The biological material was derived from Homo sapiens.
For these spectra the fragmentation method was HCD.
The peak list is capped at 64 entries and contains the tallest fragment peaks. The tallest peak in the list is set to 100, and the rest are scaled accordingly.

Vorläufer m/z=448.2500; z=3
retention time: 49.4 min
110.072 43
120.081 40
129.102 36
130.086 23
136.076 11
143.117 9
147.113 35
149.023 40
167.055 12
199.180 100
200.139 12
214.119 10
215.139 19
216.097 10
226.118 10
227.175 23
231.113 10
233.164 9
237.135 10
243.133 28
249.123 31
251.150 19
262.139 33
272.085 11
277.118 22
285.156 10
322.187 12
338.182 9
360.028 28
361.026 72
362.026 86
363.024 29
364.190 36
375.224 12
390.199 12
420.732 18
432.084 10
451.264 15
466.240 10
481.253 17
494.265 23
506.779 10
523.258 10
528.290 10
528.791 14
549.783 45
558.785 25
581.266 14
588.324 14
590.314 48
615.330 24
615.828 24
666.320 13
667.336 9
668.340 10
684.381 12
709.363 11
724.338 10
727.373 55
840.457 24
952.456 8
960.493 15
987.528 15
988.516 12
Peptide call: LLEFLHSQIDK, confident, 99%
Mods: none
Formula: C62H99N15O18
Theoretical neutral mass: 1341.7293 Da
Mass error: -0.8 ppm
Share of listed intensity explained: 59%
Observed mass: 1341.728 Da
Fragment annotation:
  147.113 y1
  262.139 y2
  375.224 y3
  590.314 y5
  727.373 y6
  364.190 y6++
  987.528 y8
  494.265 y8++
  558.785 y9++
  615.330 y10++
  227.175 b2
  840.457 b7
  420.732 b7++
  129.102 y1-H2O
  130.086 y1-NH3
  709.363 y6-H2O
  549.783 y9-H2O++
  199.180 a2
  215.139 int(LE-CO)
  216.097 int(SQ)
  243.133 int(LE)
  249.123 int(EF-CO)
  251.150 int(LH)
  277.118 int(EF)
  338.182 int(LHS)
  390.199 int(LEF)
  466.240 int(LHSQ)
  110.072 H immonium
  120.081 F immonium
  615.828 y10++ iso1